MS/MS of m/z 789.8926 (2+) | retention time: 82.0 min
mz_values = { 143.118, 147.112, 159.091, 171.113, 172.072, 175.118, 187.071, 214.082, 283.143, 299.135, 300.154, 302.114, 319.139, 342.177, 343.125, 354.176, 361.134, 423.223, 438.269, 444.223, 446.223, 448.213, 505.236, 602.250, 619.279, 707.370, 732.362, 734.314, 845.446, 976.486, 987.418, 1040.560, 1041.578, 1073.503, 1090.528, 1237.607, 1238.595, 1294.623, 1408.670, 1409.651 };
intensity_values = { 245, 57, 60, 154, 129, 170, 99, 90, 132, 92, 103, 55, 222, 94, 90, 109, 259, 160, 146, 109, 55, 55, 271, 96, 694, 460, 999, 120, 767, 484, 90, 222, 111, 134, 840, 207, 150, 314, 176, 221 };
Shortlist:
  AVNGFNMLINGGSER (90%)
Chemical formula: C66H107N21O22S; Calculated mass: 1577.7620 Da; Mass error: +5.5 ppm; Intensity explained: 69%; Bond coverage: 11 of 14; Organism: Rattus norvegicus; Termini: one end was not made by the enzyme
Ion assignments: 143.118 a2, 171.113 b2, 172.072 int(NG), 175.118 y1, 319.139 int(NGF), 342.177 b4, 423.223 y8++, 448.213 y4, 505.236 y5, 602.250 y6-NH3, 619.279 y6, 732.362 y7, 845.446 y8, 976.486 y9, 1073.503 y10-NH3, 1090.528 y10, 1237.607 y11, 1294.623 y12, 1408.670 y13

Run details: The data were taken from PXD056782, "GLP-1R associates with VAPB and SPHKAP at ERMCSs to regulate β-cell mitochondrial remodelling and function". The sample was sourced from Rattus norvegicus. Sample conditions: material: beta cell line (insulinoma cells); extract: anti-FLAG co-immunoprecipitate, on-bead tryptic digest. The proteins were cleaved with trypsin. Spectra were acquired by HCD fragmentation; the instrument was Q Exactive.